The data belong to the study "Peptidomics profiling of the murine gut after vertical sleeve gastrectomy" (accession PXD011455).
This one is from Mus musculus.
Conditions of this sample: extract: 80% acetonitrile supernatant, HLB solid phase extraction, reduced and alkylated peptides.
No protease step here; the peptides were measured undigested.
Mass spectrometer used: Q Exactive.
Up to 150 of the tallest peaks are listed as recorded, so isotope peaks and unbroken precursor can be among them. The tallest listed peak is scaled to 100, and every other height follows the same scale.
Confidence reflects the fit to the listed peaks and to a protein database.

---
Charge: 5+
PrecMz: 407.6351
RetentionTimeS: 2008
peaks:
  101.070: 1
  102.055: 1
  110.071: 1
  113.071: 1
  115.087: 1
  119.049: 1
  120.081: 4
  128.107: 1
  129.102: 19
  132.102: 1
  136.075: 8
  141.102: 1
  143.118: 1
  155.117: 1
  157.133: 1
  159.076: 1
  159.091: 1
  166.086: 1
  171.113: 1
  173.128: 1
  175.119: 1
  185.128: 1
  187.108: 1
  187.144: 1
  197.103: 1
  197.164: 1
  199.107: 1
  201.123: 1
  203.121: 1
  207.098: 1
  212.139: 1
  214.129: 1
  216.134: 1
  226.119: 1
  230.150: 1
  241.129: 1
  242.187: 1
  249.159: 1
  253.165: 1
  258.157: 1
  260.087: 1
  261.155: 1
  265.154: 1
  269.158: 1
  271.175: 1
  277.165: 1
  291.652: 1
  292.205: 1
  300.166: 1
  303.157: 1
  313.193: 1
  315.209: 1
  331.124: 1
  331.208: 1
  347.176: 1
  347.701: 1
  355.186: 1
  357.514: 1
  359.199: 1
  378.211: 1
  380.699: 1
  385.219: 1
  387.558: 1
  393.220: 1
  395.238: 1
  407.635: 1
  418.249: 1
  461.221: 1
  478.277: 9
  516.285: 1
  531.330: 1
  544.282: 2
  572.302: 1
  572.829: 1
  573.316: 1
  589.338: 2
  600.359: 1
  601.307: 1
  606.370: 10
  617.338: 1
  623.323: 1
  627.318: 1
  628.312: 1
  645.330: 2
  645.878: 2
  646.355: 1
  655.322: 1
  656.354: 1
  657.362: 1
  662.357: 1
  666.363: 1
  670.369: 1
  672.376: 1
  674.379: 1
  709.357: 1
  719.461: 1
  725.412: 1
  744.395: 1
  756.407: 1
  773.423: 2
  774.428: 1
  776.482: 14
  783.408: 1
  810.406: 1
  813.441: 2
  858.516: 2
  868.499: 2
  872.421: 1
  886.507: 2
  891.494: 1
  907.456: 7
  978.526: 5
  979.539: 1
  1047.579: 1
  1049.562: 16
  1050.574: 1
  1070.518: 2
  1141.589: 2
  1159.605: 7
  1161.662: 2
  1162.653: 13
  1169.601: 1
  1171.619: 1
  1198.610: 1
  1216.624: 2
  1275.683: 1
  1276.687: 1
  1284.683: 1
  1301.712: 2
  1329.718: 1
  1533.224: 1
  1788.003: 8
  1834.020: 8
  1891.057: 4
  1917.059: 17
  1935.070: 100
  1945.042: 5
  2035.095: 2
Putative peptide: VTRTQGTKIASDGLKGRVF
Chance of being right: 0.99
Mods: none
Formula: C88H152N28O27
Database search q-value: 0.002
From protein: Small ribosomal subunit protein eS1 (Rps3a, P97351)
Protein positions: 49-67
Protein's organism: Mus musculus
Residues the ladder does not order: R3-T7, G16-R17
Peak identities: 101.070: imm(Q), 120.081: imm(F), 143.118: GL-CO internal, 157.133: IA-CO internal, 159.076: GT internal, 166.086: y_1, 171.113: GL internal, 173.128: a_2, 185.128: IA internal, 201.123: b_2, 212.139: TK-H2O internal, 214.129: GR internal, 230.150: TK internal, 242.187: KI internal, 258.157: TR internal, 260.087: SDG internal, 265.154: y_2, 331.124: ASDG internal, 407.635: precursor^5, 478.277: y_4, 516.285: y_10-H2O^2, 572.829: y_11-H2O^2, 573.316: y_11-NH3^2, 589.338: y_5-NH3, 606.370: y_5, 645.878: y_12^2, 719.461: y_6, 744.395: b_7, 776.482: y_7, 891.494: y_8, 978.526: y_9, 1049.562: y_10, 1050.574: y_10 iso1, 1162.653: y_11, 1834.020: y_17, 1917.059: y_18-H2O, 1935.070: y_18